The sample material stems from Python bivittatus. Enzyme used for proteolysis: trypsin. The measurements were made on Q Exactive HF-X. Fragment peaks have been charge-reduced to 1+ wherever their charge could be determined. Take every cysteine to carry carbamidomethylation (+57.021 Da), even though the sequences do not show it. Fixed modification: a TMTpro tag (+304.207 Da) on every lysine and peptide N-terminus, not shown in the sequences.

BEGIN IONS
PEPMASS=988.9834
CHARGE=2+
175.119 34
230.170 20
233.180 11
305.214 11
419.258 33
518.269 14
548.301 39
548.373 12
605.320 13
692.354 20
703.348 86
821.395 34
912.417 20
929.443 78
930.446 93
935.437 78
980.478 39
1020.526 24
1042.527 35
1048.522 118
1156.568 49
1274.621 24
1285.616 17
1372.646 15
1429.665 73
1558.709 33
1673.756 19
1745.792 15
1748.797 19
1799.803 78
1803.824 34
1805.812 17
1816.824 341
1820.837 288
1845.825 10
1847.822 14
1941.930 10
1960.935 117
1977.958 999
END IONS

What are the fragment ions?
y1 at 175.119, y4 at 518.269, y6 at 703.348, y8 at 929.443, y9 at 1042.527, y10 at 1156.568, y11 at 1285.616, y12 at 1372.646, y13 at 1429.665, y14 at 1558.709, b1 at 419.258, b2 at 548.301, b3 at 605.320, b4 at 692.354, b5 at 821.395, b6 at 935.437, b7 at 1048.522, b9 at 1274.621, y8-NH3 at 912.417, a7 at 1020.526, precursor-NH3++ at 980.478, tag ion at 305.214

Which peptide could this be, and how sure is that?
NEGSENLPEGQSQQR, probability 0.99

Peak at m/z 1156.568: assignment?
At m/z 1156.568: y10, corresponding to the last 10 residues (NLPEGQSQQR), charge 1+.